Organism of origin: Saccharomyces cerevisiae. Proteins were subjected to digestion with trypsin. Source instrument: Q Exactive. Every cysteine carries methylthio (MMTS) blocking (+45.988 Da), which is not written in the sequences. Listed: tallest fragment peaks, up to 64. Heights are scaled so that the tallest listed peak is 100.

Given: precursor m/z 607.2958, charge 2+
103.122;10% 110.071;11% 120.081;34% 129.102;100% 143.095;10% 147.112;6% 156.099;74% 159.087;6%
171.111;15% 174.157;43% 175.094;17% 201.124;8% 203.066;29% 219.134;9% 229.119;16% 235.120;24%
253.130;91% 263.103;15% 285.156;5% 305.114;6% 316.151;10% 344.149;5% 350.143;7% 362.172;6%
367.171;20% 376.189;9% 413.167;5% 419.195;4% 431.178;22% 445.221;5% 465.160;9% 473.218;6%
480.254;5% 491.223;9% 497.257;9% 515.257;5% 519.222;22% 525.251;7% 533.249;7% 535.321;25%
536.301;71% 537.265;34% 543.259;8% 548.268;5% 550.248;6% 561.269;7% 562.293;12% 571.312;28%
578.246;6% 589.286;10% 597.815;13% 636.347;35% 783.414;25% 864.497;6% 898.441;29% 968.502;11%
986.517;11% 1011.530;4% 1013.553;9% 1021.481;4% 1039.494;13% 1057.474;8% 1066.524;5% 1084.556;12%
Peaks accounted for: 253.130: y2 +PH; 367.171: y3 +N; 480.254: y4 +I; 636.347: y6 +VG; 783.414: y7 +F; 898.441: y8 +D; 1011.530: y9 +I; 203.066: b2 +SD; 316.151: b3 +I; 431.178: b4 +D; 578.246: b5 +F; 235.120: y2-H2O; 350.143: y3-NH3; 497.257: y9-H2O++; 413.167: b4-H2O; 550.248: a5; 285.156: internal GIN; 362.172: internal DFV; 376.189: internal IDF; 419.195: internal DFVG; 110.071: immonium H; 120.081: immonium F
Proposed sequence: SDIDFVGINPH (very high)
Elemental formula: C54H80N14O18; Error: -0.4 ppm; Explained intensity: 36%; Bond coverage: 7 of 10; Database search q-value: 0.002; Protein's organism: Saccharomyces cerevisiae; Neutral mass: 1212.577 Da; Order not shown by the fragments: S1-D2, V6-G7, P10-H11